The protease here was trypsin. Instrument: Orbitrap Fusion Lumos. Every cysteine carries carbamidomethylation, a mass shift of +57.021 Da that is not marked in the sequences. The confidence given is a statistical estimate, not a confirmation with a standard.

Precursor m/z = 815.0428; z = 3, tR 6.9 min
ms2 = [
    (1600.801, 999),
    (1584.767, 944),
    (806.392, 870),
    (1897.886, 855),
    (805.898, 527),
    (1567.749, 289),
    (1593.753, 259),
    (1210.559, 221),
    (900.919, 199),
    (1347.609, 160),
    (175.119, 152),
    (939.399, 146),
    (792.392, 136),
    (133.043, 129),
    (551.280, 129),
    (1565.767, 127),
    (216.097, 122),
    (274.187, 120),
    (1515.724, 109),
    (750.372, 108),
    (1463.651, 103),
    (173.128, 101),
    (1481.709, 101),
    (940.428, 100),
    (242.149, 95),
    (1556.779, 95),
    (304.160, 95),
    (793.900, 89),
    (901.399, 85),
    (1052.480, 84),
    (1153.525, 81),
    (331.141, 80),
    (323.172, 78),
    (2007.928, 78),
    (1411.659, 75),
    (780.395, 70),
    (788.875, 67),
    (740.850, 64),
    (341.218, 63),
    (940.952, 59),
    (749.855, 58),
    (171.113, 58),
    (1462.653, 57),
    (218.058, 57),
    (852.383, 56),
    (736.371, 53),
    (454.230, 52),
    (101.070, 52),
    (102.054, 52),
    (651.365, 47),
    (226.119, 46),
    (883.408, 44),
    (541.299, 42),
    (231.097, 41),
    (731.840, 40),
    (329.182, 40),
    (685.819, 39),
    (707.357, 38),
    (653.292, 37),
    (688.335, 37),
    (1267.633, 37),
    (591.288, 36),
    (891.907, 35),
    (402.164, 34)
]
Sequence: IGCSQPPQIDHGTISSSSSAEER [99%]
Precursor mass error: -0.6 ppm
Cleavages seen: 13 of 22
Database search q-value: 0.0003
Measured neutral mass: 2442.107 Da
Assignments: 101.070 (immonium Q) | 102.054 (immonium E) | 133.043 (immonium C(cam)) | 171.113 (b2) | 175.119 (y1) | 304.160 (y2) | 323.172 (int(QPP)) | 331.141 (b3) | 454.230 (int(PQID)) | 551.280 (int(PPQID)) | 591.288 (int(PQIDH)) | 688.335 (int(PPQIDH)) | 883.408 (b17++) | 891.907 (y17-H2O++) | 900.919 (y17++) | 939.399 (y9) | 1052.480 (y10) | 1153.525 (y11) | 1210.559 (y12) | 1347.609 (y13) | 1462.653 (y14) | 1897.886 (y18) | 2007.928 (y19-H2O)